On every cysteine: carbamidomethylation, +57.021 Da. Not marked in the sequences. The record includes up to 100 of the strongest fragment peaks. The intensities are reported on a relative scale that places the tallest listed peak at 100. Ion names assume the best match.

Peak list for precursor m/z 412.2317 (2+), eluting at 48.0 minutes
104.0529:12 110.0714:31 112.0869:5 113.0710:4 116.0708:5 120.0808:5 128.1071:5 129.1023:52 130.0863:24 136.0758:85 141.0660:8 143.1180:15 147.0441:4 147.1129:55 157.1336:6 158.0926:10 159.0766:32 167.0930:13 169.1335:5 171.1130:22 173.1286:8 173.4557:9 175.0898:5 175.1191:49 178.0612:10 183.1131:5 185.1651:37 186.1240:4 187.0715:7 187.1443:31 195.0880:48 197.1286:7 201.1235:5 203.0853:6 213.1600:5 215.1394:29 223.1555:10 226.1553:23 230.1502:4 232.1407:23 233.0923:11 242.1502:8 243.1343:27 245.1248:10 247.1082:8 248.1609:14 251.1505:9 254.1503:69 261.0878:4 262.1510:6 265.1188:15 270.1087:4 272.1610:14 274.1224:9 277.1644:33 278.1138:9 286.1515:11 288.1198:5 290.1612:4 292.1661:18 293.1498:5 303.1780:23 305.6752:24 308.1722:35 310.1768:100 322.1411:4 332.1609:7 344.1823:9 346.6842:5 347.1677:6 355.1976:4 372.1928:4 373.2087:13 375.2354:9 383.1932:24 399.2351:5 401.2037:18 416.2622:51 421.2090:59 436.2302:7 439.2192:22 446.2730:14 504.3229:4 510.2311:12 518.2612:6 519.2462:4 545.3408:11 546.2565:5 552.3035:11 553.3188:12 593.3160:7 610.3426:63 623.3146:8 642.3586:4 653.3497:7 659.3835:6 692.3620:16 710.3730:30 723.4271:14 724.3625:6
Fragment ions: 147.11 (y1), 310.18 (y2), 439.22 (y3), 552.30 (y4), 653.35 (y5), 710.37 (y6), 171.11 (b2), 272.16 (b3), 129.10 (y1-18), 130.09 (y1-17), 292.17 (y2-18), 293.15 (y2-17), 421.21 (y3-18), 692.36 (y6-18), 346.68 (y6-18^2), 254.15 (b3-18), 143.12 (a2), 344.18 (internal TIE), 401.20 (internal GTIE), 136.08 (imm Y)
Peptide candidates:
#1 IGTIEYK | 0.99
Formula: C38H62N8O12 | Theoretical neutral mass: 822.4487 Da | Bonds covered: 6 of 6 | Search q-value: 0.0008 | Precursor neutral mass: 822.449 Da | Order not shown by the fragments: none

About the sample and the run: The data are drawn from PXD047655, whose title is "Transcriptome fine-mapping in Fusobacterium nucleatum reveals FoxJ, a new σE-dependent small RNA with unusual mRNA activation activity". The sample was obtained from Fusobacterium nucleatum subsp. nucleatum ATCC 23726. Experimental condition: strain: ATCC 23726; material: cells; genome: NZ_CP028109.1. The proteins were cleaved with trypsin. MS instrument: Orbitrap Fusion | fragmentation: HCD.